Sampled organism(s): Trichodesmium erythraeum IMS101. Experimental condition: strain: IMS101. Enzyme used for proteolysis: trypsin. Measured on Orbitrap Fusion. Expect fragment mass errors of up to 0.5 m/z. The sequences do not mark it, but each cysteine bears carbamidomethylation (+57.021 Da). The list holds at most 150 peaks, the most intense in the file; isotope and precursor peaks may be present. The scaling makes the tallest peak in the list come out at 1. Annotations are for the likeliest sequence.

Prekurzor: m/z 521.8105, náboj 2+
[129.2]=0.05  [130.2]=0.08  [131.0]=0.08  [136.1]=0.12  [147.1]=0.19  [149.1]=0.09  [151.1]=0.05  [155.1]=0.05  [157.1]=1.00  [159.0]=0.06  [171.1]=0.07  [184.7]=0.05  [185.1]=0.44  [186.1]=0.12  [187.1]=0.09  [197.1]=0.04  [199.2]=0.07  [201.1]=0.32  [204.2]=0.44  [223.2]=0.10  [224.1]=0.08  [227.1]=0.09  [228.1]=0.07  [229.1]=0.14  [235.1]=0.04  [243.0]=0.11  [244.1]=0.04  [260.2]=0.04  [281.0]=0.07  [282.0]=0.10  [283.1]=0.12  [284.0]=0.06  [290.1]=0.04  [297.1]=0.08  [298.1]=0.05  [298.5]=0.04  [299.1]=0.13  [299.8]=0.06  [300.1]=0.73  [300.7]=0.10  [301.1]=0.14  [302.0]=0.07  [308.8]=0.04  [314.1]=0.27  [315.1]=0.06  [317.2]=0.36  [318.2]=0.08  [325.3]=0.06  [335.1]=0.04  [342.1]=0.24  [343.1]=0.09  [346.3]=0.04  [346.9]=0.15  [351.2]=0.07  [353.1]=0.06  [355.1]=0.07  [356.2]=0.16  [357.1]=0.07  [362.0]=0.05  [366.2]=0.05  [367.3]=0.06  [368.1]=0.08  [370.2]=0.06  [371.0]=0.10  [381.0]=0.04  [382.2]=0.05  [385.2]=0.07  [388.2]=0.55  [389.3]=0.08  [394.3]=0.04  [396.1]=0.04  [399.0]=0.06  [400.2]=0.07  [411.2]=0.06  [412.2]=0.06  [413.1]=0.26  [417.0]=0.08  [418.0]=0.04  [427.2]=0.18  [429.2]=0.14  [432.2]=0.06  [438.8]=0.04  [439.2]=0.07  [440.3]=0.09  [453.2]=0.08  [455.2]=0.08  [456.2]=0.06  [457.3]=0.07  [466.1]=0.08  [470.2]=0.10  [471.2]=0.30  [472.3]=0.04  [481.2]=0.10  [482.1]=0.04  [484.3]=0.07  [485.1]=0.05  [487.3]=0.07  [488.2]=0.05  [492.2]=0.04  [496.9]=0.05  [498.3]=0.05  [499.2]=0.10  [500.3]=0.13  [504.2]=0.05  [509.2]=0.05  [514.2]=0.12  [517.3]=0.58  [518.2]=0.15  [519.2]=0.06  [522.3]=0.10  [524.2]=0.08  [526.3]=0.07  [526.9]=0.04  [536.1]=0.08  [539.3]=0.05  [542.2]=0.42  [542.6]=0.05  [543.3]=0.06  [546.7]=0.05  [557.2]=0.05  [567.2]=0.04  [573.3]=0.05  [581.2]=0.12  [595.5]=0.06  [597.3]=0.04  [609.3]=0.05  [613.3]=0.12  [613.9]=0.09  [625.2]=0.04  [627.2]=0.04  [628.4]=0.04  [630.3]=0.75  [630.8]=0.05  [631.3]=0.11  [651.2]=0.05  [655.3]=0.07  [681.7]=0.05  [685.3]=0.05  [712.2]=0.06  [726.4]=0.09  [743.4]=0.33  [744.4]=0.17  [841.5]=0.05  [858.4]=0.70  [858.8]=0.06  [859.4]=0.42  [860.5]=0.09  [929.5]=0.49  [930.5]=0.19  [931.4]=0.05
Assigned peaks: 147.1 y1+, 157.1 a2+, 185.1 b2+, 204.2 y2+, 300.1 b3+, 317.2 y3+, 370.2 y4-H2O+, 385.2 a4+, 388.2 y4+, 389.3 y4+ 13C, 413.1 b4+, 499.2 y5-H2O+, 500.3 y5-NH3+, 517.3 y5+, 518.2 y5+ 13C, 526.3 b5+, 613.3 y6-NH3+, 630.3 y6+, 655.3 b6+, 726.4 b7+, 743.4 y7+, 744.4 y7+ 13C, 841.5 y8-NH3+, 858.4 y8+, 929.5 y9+, 930.5 y9+ 13C
Best match: LADLLEALGK (confidence 99%)
Elemental formula: C47H83N11O15
Mass error: -0.5 ppm
Intensity explained: 44%
Backbone bonds with an ion: 9 of 9
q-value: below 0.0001
Species: Trichodesmium erythraeum
Precursor neutral mass: 1041.606 Da
Order taken from the database: none